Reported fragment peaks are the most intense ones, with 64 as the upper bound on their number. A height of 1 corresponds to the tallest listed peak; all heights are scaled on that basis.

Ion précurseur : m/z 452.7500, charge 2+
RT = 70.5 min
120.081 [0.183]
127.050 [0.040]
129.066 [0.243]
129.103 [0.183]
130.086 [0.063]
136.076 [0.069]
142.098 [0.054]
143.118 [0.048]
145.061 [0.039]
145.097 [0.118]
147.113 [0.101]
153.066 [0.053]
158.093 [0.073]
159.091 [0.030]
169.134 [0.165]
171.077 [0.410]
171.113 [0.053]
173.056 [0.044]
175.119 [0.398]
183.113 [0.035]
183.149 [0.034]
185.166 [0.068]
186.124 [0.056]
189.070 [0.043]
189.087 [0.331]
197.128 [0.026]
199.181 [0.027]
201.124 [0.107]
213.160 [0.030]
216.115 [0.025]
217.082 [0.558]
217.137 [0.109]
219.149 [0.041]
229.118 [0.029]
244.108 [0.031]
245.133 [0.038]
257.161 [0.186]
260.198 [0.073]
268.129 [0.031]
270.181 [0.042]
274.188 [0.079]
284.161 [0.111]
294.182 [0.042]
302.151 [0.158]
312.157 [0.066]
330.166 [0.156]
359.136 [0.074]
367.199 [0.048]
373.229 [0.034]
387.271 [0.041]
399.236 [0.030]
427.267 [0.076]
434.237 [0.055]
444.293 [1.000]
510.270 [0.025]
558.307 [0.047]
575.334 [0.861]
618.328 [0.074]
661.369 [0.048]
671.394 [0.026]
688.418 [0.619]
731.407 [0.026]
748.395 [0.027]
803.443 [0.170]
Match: TDLMGLVR
Certainty: 99%
Matched intensity: 64% | Bonds covered: 7 of 7 | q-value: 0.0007 | Order taken from the database: none
Peak assignments: 143.118 (GL-CO internal) | 158.093 (y1-NH3) | 171.113 (GL internal) | 175.119 (y1) | 185.166 (LV-CO internal) | 189.070 (MG internal) | 189.087 (a2) | 201.124 (DL-CO internal) | 213.160 (LV internal) | 217.082 (b2) | 217.137 (LM-CO internal) | 229.118 (DL internal) | 245.133 (LM internal) | 257.161 (y2-NH3) | 270.181 (GLV internal) | 274.188 (y2) | 312.157 (b3-H2O) | 330.166 (b3) | 387.271 (y3) | 427.267 (y4-NH3) | 444.293 (y4) | 558.307 (y5-NH3) | 575.334 (y5) | 671.394 (y6-NH3) | 688.418 (y6) | 803.443 (y7)

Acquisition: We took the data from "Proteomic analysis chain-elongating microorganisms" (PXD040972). Sample conditions: organism: Clostridium kluyveri-dominated enrichment culture; material: cell pellet; medium: mineral medium. Proteins were cut into peptides with trypsin. Measured on Q Exactive (HCD).